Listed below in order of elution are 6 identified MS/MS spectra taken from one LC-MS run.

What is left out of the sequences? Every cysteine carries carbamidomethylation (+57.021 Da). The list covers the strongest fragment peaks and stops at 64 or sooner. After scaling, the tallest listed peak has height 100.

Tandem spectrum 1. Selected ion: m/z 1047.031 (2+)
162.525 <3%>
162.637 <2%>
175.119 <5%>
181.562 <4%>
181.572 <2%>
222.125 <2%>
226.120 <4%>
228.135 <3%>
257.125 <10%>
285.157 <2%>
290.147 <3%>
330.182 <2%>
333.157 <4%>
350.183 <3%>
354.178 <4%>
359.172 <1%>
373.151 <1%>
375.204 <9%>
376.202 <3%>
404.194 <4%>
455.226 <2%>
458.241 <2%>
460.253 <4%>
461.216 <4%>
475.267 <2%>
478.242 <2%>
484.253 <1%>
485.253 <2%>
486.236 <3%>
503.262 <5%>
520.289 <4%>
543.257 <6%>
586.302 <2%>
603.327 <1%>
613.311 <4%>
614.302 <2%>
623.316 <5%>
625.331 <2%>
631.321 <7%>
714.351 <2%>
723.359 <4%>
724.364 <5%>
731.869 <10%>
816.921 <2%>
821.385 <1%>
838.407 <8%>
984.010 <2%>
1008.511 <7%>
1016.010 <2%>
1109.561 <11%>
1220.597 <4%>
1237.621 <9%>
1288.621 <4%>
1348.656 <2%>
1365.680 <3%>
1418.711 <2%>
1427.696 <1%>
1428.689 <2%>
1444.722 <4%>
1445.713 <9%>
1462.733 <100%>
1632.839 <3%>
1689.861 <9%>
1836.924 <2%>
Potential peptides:
  GAQFGK[Acetyl]PQQTK[Acetyl]NTYK[Acetyl]DR (90%)
Modifications: acetylation on K6, acetylation on K11 and acetylation on K15
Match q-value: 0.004
Marked peaks:
175.119	y1
290.147	y2
460.253	y3
623.316	y4
724.364	y5
838.407	y6
1008.511	y7
1109.561	y8
1237.621	y9
1365.680	y10
1462.733	y11
731.869	y11^2
1632.839	y12
816.921	y12^2
1689.861	y13
1836.924	y14
257.125	b3
404.194	b4
461.216	b5
631.321	b6
821.385	y6-NH3
1220.597	y9-NH3
1348.656	y10-NH3
1444.722	y11-H2O
1445.713	y11-NH3
723.359	y11-NH3^2
613.311	b6-H2O
376.202	a4
603.327	a6
226.120	internal PQ
228.135	internal GK[Acetyl]
285.157	internal K[Acetyl]N
333.157	internal QFG
354.178	internal PQQ
375.204	internal FGK[Acetyl]
455.226	internal PQQT
503.262	internal QFGK[Acetyl]
625.331	internal PQQTK[Acetyl]

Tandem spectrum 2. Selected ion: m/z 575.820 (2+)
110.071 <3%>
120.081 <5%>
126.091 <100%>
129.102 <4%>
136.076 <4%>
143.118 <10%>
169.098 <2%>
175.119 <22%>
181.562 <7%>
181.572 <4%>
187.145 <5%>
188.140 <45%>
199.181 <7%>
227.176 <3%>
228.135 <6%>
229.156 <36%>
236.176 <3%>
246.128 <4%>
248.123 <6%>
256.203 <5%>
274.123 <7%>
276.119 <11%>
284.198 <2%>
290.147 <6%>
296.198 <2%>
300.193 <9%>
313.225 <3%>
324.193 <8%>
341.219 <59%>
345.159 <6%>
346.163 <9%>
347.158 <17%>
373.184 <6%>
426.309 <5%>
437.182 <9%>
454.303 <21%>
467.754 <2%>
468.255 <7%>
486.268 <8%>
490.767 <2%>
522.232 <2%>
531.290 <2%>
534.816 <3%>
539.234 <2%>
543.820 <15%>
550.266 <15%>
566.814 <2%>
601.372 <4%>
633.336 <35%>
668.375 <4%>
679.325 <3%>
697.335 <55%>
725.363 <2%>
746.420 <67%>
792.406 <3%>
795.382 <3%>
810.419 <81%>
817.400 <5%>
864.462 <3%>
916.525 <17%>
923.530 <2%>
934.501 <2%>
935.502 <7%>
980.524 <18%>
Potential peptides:
  K[Acetyl]K[Acetyl]IFLM[Oxidation]DR (90%)
Modifications: acetylation on K1, acetylation on K2 and oxidation on M6
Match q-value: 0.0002
Marked peaks:
175.119	y1
290.147	y2
437.182	y3
550.266	y4
697.335	y5
810.419	y6
980.524	y7
490.767	y7^2
341.219	b2
454.303	b3
601.372	b4
373.184	y3-CH4SO
486.268	y4-CH4SO
633.336	y5-CH4SO
679.325	y5-H2O
746.420	y6-CH4SO
792.406	y6-H2O
916.525	y7-CH4SO
324.193	b2-NH3
143.118	a1
313.225	a2
426.309	a3
543.820	prec-CH4SO^2
566.814	prec-H2O^2
120.081	immonium F
126.091	immonium K(ac)-NH3

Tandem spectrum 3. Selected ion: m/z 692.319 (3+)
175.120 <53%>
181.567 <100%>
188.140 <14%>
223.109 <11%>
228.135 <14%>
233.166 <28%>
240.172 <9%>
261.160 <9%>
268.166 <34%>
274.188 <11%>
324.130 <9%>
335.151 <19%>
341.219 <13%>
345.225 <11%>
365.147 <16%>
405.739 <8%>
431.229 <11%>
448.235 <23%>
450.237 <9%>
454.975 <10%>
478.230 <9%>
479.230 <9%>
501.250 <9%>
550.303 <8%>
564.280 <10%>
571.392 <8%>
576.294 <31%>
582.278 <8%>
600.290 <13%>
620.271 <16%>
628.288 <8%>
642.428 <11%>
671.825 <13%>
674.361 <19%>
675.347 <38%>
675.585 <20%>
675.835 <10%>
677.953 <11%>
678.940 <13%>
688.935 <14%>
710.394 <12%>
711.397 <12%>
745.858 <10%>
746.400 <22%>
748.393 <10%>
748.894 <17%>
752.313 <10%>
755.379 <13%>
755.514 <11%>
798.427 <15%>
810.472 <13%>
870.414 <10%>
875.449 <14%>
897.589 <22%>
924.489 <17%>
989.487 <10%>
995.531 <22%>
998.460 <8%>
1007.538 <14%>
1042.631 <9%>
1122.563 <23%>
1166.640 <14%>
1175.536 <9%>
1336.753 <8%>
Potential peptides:
  FIETFCTDANEK[Acetyl]QLCR via the M+1 peak (99%)
Modifications: acetylation on K12
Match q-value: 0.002
Marked peaks:
175.120	y1
335.151	y2
448.235	y3
576.294	y4
746.400	y5
875.449	y6
989.487	y7
261.160	b2
233.166	a2

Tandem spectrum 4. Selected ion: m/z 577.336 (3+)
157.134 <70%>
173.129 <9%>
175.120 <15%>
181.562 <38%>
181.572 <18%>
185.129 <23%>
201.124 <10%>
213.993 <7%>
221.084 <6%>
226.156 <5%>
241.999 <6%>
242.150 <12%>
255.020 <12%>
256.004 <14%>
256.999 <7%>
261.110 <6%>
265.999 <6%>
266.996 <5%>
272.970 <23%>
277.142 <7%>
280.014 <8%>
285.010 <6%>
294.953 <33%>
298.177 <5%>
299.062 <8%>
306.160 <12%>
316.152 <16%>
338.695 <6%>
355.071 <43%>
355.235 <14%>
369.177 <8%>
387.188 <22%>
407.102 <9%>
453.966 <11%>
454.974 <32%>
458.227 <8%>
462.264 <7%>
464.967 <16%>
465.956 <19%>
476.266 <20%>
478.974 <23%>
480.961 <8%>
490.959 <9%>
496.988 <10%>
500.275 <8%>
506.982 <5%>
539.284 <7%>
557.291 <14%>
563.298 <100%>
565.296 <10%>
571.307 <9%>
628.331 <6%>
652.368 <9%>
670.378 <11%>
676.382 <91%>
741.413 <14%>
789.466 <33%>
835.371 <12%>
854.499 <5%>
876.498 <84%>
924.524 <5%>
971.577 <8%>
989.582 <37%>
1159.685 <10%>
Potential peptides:
  AISDLAK[Acetyl]LSLISK[Acetyl]MR (90%)
Modifications: acetylation on K7 and acetylation on K13
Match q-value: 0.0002
Marked peaks:
175.120	y1
306.160	y2
476.266	y3
563.298	y4
676.382	y5
338.695	y5^2
789.466	y6
876.498	y7
989.582	y8
1159.685	y9
185.129	b2
387.188	b4
500.275	b5
571.307	b6
741.413	b7
854.499	b8
971.577	y8-H2O
369.177	b4-H2O
462.264	b9-H2O^2
157.134	a2
173.129	internal IS-CO
201.124	internal IS
242.150	internal AK[Acetyl]
316.152	internal ISD
355.235	internal LAK[Acetyl]

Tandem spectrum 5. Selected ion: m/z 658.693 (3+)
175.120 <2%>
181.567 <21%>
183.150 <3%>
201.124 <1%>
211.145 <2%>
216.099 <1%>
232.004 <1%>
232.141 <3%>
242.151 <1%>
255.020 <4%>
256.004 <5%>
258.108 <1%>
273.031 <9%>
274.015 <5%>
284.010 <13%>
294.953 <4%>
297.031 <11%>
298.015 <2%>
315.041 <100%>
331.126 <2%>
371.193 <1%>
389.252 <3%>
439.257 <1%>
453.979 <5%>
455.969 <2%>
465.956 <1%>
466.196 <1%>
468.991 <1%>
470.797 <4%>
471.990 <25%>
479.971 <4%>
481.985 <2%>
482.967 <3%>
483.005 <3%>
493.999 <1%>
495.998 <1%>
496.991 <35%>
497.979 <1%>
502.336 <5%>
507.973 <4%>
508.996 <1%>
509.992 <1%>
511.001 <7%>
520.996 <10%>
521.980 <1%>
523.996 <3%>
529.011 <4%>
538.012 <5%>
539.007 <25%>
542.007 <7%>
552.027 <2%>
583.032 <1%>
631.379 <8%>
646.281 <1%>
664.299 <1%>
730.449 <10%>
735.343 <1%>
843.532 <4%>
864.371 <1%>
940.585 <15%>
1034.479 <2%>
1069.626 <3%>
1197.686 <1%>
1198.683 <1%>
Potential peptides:
  GISQDYLQEPLVELLTR (90%)
Modifications: none
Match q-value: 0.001
Termini: one end was not made by the enzyme
Marked peaks:
175.120	y1
389.252	y3
502.336	y4
631.379	y5
730.449	y6
843.532	y7
940.585	y8
470.797	y8^2
1069.626	y9
1197.686	y10
664.299	b6
1034.479	b9
646.281	b6-H2O
1198.683	y10 13C

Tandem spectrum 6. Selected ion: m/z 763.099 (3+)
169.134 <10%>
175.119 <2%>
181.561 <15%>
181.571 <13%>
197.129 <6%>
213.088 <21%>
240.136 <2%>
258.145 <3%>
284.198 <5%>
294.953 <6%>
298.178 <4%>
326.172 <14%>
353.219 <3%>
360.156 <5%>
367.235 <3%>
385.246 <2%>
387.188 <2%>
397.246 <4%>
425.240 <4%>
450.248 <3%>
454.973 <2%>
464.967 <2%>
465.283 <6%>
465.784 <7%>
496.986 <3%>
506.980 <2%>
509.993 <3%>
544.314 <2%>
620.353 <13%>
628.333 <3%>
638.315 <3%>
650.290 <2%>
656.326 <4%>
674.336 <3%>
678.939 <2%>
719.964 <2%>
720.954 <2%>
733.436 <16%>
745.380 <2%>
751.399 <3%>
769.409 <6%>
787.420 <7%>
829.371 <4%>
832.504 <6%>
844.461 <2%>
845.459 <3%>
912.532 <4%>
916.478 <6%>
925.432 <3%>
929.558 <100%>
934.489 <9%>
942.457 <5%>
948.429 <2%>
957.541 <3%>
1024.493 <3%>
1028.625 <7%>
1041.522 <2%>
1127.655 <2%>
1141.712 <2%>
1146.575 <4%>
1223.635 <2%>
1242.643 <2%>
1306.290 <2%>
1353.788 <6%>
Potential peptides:
  IK[Acetyl]TDSSIFPDLVPVLGIFQR (95%)
Modifications: acetylation on K2
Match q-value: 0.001
Termini: one end was not made by the enzyme
Marked peaks:
175.119	y1
450.248	y3
620.353	y5
733.436	y6
832.504	y7
929.558	y8
465.283	y8^2
1028.625	y9
1141.712	y10
1353.788	y12
284.198	b2
385.246	b3
674.336	b6
787.420	b7
934.489	b8
1146.575	b10
912.532	y8-NH3
367.235	b3-H2O
656.326	b6-H2O
769.409	b7-H2O
916.478	b8-H2O
169.134	internal VP-CO
197.129	internal VP
213.088	internal PD
326.172	internal PDL
360.156	internal FPD
387.188	internal K[Acetyl]TD
425.240	internal PDLV
465.784	y8^2 13C

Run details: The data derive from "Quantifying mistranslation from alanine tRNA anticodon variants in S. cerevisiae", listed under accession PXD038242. Sampled organism(s): Saccharomyces cerevisiae. Sample conditions: material: cells; medium: medium lacking leucine and uracil. Proteins were digested with trypsin. Precursors were fragmented using HCD; instrument: Orbitrap Eclipse.